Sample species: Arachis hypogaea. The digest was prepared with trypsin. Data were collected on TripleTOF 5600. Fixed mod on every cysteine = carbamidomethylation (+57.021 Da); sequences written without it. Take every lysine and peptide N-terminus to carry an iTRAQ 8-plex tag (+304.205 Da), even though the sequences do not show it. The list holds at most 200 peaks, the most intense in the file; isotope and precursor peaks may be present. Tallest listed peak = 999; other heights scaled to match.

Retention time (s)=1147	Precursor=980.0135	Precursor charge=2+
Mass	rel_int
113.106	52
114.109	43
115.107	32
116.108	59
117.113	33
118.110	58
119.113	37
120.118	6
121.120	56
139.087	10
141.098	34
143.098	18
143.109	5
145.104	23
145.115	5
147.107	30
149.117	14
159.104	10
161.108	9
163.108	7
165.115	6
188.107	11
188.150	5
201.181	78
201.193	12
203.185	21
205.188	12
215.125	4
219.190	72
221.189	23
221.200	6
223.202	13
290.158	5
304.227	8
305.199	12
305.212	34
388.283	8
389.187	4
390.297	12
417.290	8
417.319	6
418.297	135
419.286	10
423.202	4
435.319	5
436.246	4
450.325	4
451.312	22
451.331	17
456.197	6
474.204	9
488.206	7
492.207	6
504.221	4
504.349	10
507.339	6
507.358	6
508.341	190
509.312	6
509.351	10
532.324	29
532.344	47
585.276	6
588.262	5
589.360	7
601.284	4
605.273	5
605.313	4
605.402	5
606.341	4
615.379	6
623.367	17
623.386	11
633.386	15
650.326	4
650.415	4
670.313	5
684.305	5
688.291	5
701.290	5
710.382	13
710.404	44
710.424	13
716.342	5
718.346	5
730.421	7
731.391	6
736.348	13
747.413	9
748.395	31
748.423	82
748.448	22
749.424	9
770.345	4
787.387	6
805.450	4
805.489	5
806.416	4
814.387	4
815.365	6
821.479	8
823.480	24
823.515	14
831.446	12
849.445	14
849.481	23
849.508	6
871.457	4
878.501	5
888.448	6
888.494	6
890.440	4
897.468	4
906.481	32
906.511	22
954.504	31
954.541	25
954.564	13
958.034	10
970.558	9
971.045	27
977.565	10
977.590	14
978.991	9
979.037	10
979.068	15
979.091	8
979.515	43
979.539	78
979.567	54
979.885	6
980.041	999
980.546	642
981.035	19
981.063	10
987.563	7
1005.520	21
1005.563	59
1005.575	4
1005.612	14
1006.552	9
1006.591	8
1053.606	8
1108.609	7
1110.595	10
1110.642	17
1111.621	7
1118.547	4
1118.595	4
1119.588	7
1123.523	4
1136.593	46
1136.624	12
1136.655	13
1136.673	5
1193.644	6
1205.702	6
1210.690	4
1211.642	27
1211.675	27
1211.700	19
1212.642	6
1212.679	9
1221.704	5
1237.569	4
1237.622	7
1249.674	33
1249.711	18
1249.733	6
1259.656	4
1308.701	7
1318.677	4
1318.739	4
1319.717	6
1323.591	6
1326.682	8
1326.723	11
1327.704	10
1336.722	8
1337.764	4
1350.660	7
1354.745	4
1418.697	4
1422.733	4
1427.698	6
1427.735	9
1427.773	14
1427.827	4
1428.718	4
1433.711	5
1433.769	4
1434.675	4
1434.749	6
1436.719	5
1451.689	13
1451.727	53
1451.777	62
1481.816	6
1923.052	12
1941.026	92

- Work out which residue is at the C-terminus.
  K, that is, lysine.

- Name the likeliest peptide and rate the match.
  LNTDTGVMLSDGK
Confidence in the match: high
Other candidates: none

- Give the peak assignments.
  y1 at 451.312 | y2 at 508.341 | y3 at 623.367 | y4 at 710.404 | y5 at 823.480 | y6 at 954.541 | y7 at 1053.606 | y8 at 1110.595 | y9 at 1211.675 | y9++ at 606.341 | y10 at 1326.682 | y11 at 1427.735 | b1 at 418.297 | b2 at 532.344 | b3 at 633.386 | b4 at 748.423 | b5 at 849.445 | b6 at 906.481 | b7 at 1005.563 | b8 at 1136.593 | b9 at 1249.674 | b10 at 1336.722 | b11 at 1451.727 | y9-H2O at 1193.644 | y10-H2O at 1308.701 | b3-H2O at 615.379 | b4-NH3 at 731.391 | b5-H2O at 831.446 | b8-H2O at 1118.595 | b8-NH3 at 1119.588 | b10-H2O at 1318.677 | b11-H2O at 1433.711 | a1 at 390.297 | a2 at 504.349 | a3 at 605.402 | precursor-H2O++ at 971.045 | precursor++ at 980.041 | int(TGVM) at 389.187 | tag ion at 305.212 | tag reporter at 113.106 | tag reporter at 114.109 | tag reporter at 115.107 | tag reporter at 116.108 | tag reporter at 117.113 | tag reporter at 118.110 | tag reporter at 119.113 | tag reporter at 120.118 | tag reporter at 121.120 | b4 isotope at 749.424 | precursor++ isotope at 980.546 | y9 isotope at 1212.679

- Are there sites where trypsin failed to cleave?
  No site was missed.